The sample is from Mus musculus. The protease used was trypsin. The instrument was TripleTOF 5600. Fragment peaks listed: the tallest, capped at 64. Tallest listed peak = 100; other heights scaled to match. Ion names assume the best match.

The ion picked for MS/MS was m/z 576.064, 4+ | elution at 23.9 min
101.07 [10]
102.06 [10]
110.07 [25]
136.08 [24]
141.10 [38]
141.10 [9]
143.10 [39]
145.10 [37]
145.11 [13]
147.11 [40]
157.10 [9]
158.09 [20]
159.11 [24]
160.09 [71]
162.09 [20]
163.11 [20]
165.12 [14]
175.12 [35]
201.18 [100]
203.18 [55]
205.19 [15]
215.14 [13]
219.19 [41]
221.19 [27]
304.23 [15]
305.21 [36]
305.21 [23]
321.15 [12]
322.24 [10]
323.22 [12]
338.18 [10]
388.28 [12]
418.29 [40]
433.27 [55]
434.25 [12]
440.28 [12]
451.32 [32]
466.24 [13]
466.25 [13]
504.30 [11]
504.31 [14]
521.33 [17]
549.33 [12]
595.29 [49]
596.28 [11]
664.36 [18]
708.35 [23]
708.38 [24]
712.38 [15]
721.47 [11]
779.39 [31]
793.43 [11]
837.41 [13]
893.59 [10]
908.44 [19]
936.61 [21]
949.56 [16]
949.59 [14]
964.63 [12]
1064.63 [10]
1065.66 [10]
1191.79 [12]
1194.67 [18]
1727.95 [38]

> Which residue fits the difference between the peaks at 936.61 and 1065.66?
That is a gap of 129.05, so it matches glutamate (E) (residue mass 129.04).

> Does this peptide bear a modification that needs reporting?
Yes, it is modified: an iTRAQ 8-plex tag on the N-terminus and an iTRAQ 8-plex tag on K3.

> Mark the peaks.
y1 +R (175.12), y2 +Y (338.18), y3 +Q (466.24), y4 +E (595.29), y5 +I (708.38), y6 +E (837.41), y7 +A (908.44), b1 +(+304.21)-Q (433.27), b2 +A (504.31), b3 +K(+304.21) (936.61), b4 +E (1065.66), b5 +E (1194.67), y1-NH3 (158.09), y2-NH3 (321.15), immonium Q (101.07), immonium E (102.06), immonium Y (136.08), cleaved tag (305.21)

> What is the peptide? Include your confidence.
* (+304.21)-QAK(+304.21)EEAQAEIEQYR [0.99]